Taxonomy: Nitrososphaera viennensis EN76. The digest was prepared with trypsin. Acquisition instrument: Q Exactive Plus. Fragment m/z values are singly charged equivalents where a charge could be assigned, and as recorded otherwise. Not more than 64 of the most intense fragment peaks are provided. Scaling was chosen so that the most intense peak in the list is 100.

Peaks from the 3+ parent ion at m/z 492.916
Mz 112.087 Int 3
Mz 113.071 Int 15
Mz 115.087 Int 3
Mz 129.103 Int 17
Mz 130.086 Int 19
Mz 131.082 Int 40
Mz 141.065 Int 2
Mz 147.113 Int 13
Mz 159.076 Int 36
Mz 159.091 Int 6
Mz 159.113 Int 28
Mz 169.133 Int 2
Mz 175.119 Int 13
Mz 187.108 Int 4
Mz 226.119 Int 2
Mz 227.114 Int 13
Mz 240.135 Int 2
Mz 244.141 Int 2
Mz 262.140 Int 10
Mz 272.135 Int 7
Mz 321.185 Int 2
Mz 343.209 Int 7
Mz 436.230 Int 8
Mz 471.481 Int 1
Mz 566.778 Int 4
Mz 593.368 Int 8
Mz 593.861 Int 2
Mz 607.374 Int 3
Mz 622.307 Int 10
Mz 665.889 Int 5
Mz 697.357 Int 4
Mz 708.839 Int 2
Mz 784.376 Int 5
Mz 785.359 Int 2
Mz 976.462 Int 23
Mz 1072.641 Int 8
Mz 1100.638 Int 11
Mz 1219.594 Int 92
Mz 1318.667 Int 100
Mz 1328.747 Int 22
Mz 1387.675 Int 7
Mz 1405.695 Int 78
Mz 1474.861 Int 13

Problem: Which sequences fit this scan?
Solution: ASVSRPQEWFNR
Probability: 99%

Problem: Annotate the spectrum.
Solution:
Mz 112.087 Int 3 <imm(R-NH3)>
Mz 113.071 Int 15 <unknown>
Mz 115.087 Int 3 <unknown>
Mz 129.103 Int 17 <unknown>
Mz 130.086 Int 19 <unknown>
Mz 131.082 Int 40 <a2>
Mz 141.065 Int 2 <b2-H2O>
Mz 147.113 Int 13 <unknown>
Mz 159.076 Int 36 <b2>
Mz 159.091 Int 6 <imm(W)>
Mz 159.113 Int 28 <internal SV-CO>
Mz 169.133 Int 2 <unknown>
Mz 175.119 Int 13 <y1>
Mz 187.108 Int 4 <internal SV>
Mz 226.119 Int 2 <internal PQ>
Mz 227.114 Int 13 <unknown>
Mz 240.135 Int 2 <b3-H2O>
Mz 244.141 Int 2 <internal SR>
Mz 262.140 Int 10 <unknown>
Mz 272.135 Int 7 <y2-NH3>
Mz 321.185 Int 2 <unknown>
Mz 343.209 Int 7 <internal VSR>
Mz 436.230 Int 8 <y3>
Mz 471.481 Int 1 <unknown>
Mz 566.778 Int 4 <unknown>
Mz 593.368 Int 8 <unknown>
Mz 593.861 Int 2 <unknown>
Mz 607.374 Int 3 <unknown>
Mz 622.307 Int 10 <y4>
Mz 665.889 Int 5 <unknown>
Mz 697.357 Int 4 <unknown>
Mz 708.839 Int 2 <unknown>
Mz 784.376 Int 5 <unknown>
Mz 785.359 Int 2 <unknown>
Mz 976.462 Int 23 <y7>
Mz 1072.641 Int 8 <unknown>
Mz 1100.638 Int 11 <unknown>
Mz 1219.594 Int 92 <y9>
Mz 1318.667 Int 100 <y10>
Mz 1328.747 Int 22 <unknown>
Mz 1387.675 Int 7 <y11-H2O>
Mz 1405.695 Int 78 <y11>
Mz 1474.861 Int 13 <unknown>

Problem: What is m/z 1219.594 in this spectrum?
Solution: The peak at m/z 1219.594 is assigned to y9, which represents the last 9 residues (SRPQEWFNR), charge 1+.

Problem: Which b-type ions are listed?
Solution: b2.

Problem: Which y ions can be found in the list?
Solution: y1, y3, y4, y7, y9, y10 and y11.

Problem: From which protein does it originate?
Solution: Putative FAD/NAD(P)-binding oxidoreductase (NVIE_007970, A0A060HP89), residues 189 to 200.